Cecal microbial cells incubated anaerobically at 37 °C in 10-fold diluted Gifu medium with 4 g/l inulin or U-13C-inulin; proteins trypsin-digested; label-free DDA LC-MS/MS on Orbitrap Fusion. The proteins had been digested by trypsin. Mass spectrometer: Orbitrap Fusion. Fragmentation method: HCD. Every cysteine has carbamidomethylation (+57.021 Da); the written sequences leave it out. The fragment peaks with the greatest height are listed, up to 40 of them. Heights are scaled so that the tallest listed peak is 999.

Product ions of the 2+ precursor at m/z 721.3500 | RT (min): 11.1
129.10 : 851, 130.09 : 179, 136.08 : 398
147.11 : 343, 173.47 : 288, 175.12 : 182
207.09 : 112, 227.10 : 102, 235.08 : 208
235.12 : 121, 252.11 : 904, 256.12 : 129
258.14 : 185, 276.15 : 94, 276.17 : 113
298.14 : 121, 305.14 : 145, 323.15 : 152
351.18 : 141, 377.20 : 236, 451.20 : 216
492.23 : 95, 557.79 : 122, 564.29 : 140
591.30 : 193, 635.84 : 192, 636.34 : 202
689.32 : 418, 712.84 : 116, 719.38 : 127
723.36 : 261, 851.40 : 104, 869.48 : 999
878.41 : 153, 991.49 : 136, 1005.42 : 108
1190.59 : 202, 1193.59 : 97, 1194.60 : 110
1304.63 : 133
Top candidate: HNAQIATDVDTEK (firm)
Mods: none; Chemical formula: C59H96N18O24; Mass error: +0.7 ppm; Cleavages seen: 10 of 12; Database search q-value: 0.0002; Measured neutral mass: 1440.685 Da
Ions assigned: y1-H2O+ at 129.10; y1-NH3+ at 130.09; y1+ at 147.11; b2-NH3+ at 235.08; b2+ at 252.11; y2-H2O+ at 258.14; y2+ at 276.15; b3-H2O+ at 305.14; b3+ at 323.15; y3+ at 377.20; b4+ at 451.20; y4+ at 492.23; b5+ at 564.29; y5+ at 591.30; b8+ at 851.40; y8+ at 878.41; y9+ at 991.49; y11+ at 1190.59; y12+ at 1304.63